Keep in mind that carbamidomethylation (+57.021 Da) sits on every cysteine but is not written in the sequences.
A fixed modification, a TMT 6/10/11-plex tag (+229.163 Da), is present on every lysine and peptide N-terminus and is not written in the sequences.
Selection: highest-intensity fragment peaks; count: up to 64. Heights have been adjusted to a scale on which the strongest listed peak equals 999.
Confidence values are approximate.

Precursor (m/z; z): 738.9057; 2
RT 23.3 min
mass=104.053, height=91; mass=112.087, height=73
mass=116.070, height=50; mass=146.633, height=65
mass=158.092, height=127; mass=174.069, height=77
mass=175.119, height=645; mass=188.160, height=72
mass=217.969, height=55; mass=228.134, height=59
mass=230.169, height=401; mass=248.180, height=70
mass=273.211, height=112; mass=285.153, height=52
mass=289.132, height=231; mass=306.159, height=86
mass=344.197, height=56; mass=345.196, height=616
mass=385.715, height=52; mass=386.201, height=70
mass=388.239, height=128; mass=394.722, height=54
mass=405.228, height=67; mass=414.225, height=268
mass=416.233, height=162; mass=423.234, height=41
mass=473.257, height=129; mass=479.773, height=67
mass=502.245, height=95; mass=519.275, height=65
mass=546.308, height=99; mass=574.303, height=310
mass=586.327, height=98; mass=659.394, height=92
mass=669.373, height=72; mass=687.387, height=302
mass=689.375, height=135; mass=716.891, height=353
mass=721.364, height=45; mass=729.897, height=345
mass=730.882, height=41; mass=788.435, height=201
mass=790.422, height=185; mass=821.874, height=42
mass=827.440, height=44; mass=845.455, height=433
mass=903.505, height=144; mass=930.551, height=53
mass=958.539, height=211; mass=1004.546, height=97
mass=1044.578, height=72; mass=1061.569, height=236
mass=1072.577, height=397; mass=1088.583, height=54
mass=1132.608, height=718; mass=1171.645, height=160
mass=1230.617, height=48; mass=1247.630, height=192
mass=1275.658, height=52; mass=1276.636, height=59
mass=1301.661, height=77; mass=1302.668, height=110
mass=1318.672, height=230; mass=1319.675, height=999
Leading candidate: DAGTITGLNVMR
ID confidence: almost certain
Competing matches: none found
Molecular formula: C59[13C]4H110N17[15N]O20S; Mass error: -0.0 ppm; Explained intensity: 67%
Ion assignments:
175.119 y1 +R
306.159 y2 +M
405.228 y3 +V
519.275 y4 +N
689.375 y6 +GL
790.422 y7 +T
903.505 y8 +I
1004.546 y9 +T
1061.569 y10 +G
1132.608 y11 +A
345.196 b1 +D
416.233 b2 +A
473.257 b3 +G
574.303 b4 +T
687.387 b5 +I
788.435 b6 +T
845.455 b7 +G
958.539 b8 +L
1072.577 b9 +N
1171.645 b10 +V
158.092 y1-NH3
289.132 y2-NH3
502.245 y4-NH3
669.373 b5-H2O
827.440 b7-H2O
388.239 a2
546.308 a4
659.394 a5
729.897 precursor-H2O++
228.134 int LN
285.153 int GLN
386.201 int TGLN
104.053 immonium M
112.087 immonium R-NH3
230.169 tag ion

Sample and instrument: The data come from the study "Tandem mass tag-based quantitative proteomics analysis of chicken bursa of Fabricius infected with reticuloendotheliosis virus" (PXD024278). The sample is from Gallus gallus. Sample conditions: strain: specific-pathogen-free chicken; material: bursa of Fabricius; fraction: 8. Proteolytic enzyme: trypsin. Instrument used: Q Exactive Plus. Fragmentation used: HCD.